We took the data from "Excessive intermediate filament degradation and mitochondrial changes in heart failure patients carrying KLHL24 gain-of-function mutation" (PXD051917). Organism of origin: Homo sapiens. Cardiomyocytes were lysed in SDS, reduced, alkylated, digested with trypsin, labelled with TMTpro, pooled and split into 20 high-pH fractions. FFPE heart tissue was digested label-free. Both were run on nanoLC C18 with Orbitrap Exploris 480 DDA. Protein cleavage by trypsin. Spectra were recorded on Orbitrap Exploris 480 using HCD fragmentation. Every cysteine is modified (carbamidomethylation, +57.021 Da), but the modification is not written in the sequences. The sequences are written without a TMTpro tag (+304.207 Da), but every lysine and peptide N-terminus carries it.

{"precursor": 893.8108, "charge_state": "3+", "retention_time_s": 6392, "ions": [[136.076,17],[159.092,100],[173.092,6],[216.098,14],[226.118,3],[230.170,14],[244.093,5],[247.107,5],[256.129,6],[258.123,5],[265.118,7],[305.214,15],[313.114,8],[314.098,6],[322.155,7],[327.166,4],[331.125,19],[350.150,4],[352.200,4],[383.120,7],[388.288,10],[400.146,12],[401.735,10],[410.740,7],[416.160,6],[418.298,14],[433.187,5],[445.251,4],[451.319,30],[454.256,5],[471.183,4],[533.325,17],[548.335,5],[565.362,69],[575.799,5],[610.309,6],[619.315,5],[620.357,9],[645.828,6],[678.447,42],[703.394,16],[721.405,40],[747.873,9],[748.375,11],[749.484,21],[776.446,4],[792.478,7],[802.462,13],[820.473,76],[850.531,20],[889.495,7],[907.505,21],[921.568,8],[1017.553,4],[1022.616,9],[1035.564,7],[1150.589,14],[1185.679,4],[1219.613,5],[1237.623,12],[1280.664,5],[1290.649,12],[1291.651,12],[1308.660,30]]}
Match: IDSTVSQDSAWYTATAINK - 0.99
Mods: only the fixed ones; Calculated mass: 2678.4049 Da; Explained intensity: 83%; Backbone bonds with an ion: 18 of 18; Source protein: Titin (TTN, Q8WZ42); Taxon: Homo sapiens; Observed mass: 2678.411 Da; Stretches of unproven order: none
Peak assignments: 159.092 is imm(W); 820.473 is b5; 565.362 is y2; 678.447 is y3; 721.405 is b4; 451.319 is y1; 1308.660 is b10; 907.505 is b6; 749.484 is y4; 850.531 is y5; 331.125 is int(SQD); 533.325 is b2; 136.076 is imm(Y); 703.394 is b4-H2O; 305.214 is tag ion; 1150.589 is b8; 216.098 is int(SQ); 418.298 is b1; 802.462 is b5-H2O; 1237.623 is b9; 1291.651 is b10-H2O isotope; 1290.649 is b10-H2O; 1022.616 is y7; 620.357 is b3; 921.568 is y6; 313.114 is int(SQD-H2O); 322.155 is int(WY-CO); 889.495 is b6-H2O; 1035.564 is b7; 792.478 is a5; 265.118 is int(YT); 173.092 is int(TA); 548.335 is y2-NH3; 244.093 is int(QD); 1219.613 is b9-H2O; 258.123 is int(AW); 1280.664 is a10; 247.107 is int(YT-H2O); 1017.553 is b7-H2O; 1185.679 is y8; 350.150 is int(WY)